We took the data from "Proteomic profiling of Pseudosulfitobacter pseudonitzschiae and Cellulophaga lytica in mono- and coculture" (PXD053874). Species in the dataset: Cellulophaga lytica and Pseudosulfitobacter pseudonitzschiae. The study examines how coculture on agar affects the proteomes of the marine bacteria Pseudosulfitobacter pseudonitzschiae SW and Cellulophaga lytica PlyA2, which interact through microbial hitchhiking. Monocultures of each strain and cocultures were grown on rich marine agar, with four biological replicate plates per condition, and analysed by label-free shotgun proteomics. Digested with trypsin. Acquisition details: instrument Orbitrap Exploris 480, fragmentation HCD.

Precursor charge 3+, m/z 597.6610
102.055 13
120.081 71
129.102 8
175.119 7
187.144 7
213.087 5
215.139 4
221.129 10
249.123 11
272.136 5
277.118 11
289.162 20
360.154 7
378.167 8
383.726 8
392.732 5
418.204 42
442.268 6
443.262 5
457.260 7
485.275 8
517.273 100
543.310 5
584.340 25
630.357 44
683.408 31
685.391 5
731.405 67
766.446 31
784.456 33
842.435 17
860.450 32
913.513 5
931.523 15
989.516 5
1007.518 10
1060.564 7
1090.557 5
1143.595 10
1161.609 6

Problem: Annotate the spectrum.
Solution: 517.273 (y4+), 120.081 (immonium F), 731.405 (y6+), 630.357 (y5+), 418.204 (y3+), 784.456 (b8+), 860.450 (y7+), 766.446 (b8-H2O+), 683.408 (b7+), 584.340 (b6+), 289.162 (y2+), 842.435 (y7-H2O+), 931.523 (b9+), 102.055 (immonium E), 249.123 (TF internal), 277.118 (FE internal), 1007.518 (y8+), 1143.595 (b11-H2O+), 221.129 (TF-CO internal), 485.275 (b5+), 378.167 (TFE internal), 383.726 (b8-H2O++), 457.260 (b9-H2O++), 360.154 (TFE-H2O internal), 187.144 (TL-CO internal), 175.119 (y1+), 1060.564 (b10+), 1161.609 (b11+), 442.268 (KDVV internal), 913.513 (b9-H2O+), 272.136 (y2-NH3+), 392.732 (b8++), 1090.557 (y9-H2O+), 215.139 (TL internal)

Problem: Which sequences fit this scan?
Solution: GAIKDVVTFETLVENR
Conf.: 99%

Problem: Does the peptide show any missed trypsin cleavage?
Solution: 1 altogether: after K4.

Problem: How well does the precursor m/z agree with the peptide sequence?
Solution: From the calculated m/z, 597.6597, an error of +2.1 ppm follows.

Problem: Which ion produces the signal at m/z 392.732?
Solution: Ion b8++ is the peak at m/z 392.732: the first 8 residues (GAIKDVVT), charge 2+.